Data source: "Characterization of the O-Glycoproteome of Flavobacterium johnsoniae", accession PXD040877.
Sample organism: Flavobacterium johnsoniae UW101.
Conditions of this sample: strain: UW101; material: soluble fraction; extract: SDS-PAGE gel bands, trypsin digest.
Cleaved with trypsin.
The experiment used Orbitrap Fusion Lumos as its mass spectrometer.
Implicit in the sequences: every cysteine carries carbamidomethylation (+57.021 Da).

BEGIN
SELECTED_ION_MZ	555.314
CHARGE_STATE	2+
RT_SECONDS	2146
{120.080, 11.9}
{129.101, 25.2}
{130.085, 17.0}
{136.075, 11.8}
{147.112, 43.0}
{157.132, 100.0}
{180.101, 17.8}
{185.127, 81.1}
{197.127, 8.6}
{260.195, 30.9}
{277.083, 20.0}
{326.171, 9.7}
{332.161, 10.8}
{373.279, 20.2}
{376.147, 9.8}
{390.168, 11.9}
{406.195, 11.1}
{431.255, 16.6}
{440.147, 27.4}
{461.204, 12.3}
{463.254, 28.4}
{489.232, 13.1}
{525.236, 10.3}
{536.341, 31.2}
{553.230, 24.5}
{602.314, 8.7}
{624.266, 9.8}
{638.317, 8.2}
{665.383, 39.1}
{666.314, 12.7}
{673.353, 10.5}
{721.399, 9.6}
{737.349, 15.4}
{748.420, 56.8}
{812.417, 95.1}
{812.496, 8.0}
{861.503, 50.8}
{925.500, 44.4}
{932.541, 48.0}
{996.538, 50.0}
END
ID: IAIM[Oxidation]EYLLK
Confidence: near certain, 99%
Molecular formula: C52H88N10O14S
Calculated monoisotopic mass: 1108.6202 Da
Share of listed intensity explained: 87%
Bonds covered: 8 of 8
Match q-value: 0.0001
Observed mass: 1108.613 Da
Fragment assignments:
129.101  y1-H2O
130.085  y1-NH3
136.075  imm(Y)
147.112  y1
157.132  a2
185.127  b2
260.195  y2
277.083  M[Oxidation]E internal
332.161  AIM[Oxidation] internal
373.279  y3
390.168  IM[Oxidation]E internal
406.195  EYL internal
431.255  y7-CH4SO^2
440.147  M[Oxidation]EY internal
461.204  AIM[Oxidation]E internal
463.254  y7^2
536.341  y4
553.230  IM[Oxidation]EY internal
665.383  y5
673.353  b6-CH4SO
737.349  b6
748.420  y6-CH4SO
812.417  y6
861.503  y7-CH4SO
925.500  y7
932.541  y8-CH4SO
996.538  y8